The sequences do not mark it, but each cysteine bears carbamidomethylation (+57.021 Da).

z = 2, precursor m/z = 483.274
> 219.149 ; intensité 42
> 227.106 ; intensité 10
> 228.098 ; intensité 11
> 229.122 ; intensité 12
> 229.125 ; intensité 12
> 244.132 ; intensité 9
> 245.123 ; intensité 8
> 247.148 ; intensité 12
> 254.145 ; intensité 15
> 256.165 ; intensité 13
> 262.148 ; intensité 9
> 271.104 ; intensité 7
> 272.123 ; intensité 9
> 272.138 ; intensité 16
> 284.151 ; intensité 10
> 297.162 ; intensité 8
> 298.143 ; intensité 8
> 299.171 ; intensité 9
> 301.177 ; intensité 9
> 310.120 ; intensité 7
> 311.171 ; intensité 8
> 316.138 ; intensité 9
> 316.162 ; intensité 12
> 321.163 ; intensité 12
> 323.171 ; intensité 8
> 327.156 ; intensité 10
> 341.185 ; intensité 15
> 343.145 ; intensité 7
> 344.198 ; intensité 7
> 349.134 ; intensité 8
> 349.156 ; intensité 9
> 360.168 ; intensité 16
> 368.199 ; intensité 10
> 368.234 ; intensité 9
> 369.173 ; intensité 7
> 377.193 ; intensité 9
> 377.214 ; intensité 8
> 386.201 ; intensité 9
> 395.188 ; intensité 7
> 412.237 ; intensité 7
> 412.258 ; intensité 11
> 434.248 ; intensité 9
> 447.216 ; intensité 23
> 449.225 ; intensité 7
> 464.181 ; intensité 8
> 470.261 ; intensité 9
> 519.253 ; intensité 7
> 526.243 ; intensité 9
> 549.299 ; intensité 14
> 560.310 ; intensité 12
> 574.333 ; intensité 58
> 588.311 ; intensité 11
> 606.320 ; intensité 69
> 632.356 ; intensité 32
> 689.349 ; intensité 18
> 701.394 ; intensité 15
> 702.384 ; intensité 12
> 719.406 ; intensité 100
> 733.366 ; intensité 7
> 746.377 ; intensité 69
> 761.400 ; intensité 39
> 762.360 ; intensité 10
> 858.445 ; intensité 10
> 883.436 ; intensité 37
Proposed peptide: FVLGTSVSR
Reliability: very strong, 99%
Modified residues: none
Molecular formula: C43H72N12O13
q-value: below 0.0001
Order taken from the database: F1-V2, T5-V7, S8-R9
Marked peaks: a2 = 219.149; y2-NH3 = 245.123; b2 = 247.148; y2 = 262.148; y3-NH3 = 344.198; y5 = 549.299; y6-H2O = 588.311; y6 = 606.320; y7-H2O = 701.394; y7-NH3 = 702.384; y7 = 719.406

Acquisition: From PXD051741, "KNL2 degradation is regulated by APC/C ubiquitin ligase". The sample is from Arabidopsis thaliana. Experimental condition: extract: IgG bead affinity purification, in-gel tryptic digest. The proteins underwent trypsin digestion. Instrument: maXis.